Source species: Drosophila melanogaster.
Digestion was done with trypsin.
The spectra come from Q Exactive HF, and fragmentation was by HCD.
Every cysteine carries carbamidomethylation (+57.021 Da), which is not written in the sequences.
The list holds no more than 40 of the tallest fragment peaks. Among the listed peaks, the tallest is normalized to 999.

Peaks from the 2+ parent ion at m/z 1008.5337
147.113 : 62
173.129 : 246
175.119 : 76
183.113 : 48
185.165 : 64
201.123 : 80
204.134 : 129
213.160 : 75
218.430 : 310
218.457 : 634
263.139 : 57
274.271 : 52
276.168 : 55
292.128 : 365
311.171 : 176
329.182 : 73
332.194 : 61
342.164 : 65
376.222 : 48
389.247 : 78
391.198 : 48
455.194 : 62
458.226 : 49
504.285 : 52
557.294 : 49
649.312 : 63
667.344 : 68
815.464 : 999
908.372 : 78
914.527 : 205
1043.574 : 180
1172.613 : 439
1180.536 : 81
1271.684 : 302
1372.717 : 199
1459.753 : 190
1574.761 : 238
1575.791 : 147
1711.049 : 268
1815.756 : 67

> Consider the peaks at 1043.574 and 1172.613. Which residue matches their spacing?
Taking the difference yields 129.039, in agreement with glutamate (E), residue mass 129.043.

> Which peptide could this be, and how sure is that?
VTQLDSTVEEVPLTDITR (99%)

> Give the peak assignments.
173.129	a2
175.119	y1
183.113	b2-H2O
201.123	b2
276.168	y2
311.171	b3-H2O
329.182	b3
389.247	y3
458.226	TQLD internal
504.285	y4
557.294	b5
815.464	y7
914.527	y8
1043.574	y9
1172.613	y10
1271.684	y11
1372.717	y12
1459.753	y13

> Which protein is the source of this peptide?
Wiskott-Aldrich syndrome protein family member (SCAR, F2FB81), residues 82 to 99 (other genes whose proteins hold it: 1).